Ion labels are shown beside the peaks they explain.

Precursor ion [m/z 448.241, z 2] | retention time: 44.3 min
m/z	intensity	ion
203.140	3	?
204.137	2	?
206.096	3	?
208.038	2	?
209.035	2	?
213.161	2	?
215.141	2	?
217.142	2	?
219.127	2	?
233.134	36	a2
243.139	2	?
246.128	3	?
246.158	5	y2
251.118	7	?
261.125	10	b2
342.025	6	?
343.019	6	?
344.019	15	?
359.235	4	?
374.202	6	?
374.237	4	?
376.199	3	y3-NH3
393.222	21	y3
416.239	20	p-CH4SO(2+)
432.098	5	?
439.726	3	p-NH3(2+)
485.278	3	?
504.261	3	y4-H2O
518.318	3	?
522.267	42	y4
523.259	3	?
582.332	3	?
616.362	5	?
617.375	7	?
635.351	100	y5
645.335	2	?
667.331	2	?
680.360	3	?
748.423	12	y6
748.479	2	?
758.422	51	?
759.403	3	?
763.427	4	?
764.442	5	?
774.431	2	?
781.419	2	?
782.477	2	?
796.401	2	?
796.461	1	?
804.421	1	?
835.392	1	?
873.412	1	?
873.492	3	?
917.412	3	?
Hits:
1) M[+15.9949]IIEFAR | firm
Modified residues: oxidation on M1; Chemical formula: C40H66N10O11S; Calculated mass: 894.4633 Da; Bonds covered: 5 of 6; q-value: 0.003; Precursor neutral mass: 894.467 Da; Order taken from the database: A6-R7

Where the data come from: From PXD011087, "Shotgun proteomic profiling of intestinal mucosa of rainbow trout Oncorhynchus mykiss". The biological source of the sample is Oncorhynchus mykiss. Proteins were proteolysed with trypsin. Acquired on TripleTOF 5600.